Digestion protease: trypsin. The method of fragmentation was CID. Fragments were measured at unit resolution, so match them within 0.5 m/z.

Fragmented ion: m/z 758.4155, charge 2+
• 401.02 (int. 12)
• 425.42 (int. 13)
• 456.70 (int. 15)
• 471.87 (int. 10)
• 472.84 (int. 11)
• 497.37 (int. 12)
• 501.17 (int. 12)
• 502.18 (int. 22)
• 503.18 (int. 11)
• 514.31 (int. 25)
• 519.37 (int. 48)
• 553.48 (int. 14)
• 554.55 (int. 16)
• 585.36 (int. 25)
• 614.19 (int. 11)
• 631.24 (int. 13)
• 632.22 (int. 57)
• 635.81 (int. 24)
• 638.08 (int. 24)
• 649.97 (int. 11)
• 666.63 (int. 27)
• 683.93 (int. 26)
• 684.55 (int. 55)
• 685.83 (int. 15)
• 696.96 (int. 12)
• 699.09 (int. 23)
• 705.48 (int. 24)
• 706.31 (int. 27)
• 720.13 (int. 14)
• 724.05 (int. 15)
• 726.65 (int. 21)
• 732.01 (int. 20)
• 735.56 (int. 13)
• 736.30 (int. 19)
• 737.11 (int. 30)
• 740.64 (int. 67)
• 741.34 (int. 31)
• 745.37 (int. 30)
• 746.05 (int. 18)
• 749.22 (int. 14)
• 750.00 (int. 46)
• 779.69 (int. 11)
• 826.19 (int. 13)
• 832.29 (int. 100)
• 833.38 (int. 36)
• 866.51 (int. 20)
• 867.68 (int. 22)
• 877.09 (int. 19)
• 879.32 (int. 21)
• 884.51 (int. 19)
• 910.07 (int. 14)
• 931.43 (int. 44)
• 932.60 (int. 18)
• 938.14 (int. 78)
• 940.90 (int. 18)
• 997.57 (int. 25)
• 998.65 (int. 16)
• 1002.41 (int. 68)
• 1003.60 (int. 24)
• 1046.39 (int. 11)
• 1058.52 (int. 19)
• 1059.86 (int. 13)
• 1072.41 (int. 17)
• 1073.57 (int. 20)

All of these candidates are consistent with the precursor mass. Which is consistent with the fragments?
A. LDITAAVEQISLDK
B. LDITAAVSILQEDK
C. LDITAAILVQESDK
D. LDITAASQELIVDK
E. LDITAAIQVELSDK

The answer is B, LDITAAVSILQEDK.

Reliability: 99%
Annotation: b5 = 514.31 | y4 = 519.37 | b6 = 585.36 | y5 = 632.22 | b7 = 684.55 | y6 = 745.37 | y7 = 832.29 | y7 13C = 833.38 | b9-18 = 866.51 | b9 = 884.51 | y8 = 931.43 | y8 13C = 932.60 | b10 = 997.57 | b10 13C = 998.65 | y9 = 1002.41 | y9 13C = 1003.60 | y10 = 1073.57